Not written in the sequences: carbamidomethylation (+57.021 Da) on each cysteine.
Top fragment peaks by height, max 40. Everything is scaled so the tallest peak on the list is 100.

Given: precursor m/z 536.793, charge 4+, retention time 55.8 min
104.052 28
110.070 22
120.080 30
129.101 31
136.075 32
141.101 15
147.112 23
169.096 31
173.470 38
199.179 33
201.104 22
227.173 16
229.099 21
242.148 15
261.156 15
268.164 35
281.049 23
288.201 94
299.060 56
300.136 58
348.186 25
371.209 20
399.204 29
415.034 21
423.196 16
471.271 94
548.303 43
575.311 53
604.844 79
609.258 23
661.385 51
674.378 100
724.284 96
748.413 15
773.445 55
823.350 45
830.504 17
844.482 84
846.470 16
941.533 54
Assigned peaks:
  147.112 y1 +K
  261.156 y2 +N
  348.186 y3 +S
  548.303 y9^2+
  604.844 y10^2+ +L
  661.385 y11^2+ +I
  423.196 b4
  609.258 b6 +GE
  724.284 b7 +D
  823.350 b8 +V
  129.101 y1-18
  110.070 imm. H
  120.080 imm. F
Best hit: HGVEGEDVILFRPPHLSNK
Match probability: 0.90
Modifications: none; Calculated mass: 2143.1174 Da; Bonds covered: 9 of 18; Observed mass: 2143.143 Da

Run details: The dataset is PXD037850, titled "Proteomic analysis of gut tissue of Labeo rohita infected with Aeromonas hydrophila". Species: Labeo rohita. Proteins were proteolysed with trypsin. For these measurements the instrument was Orbitrap Fusion and fragmentation was done by HCD.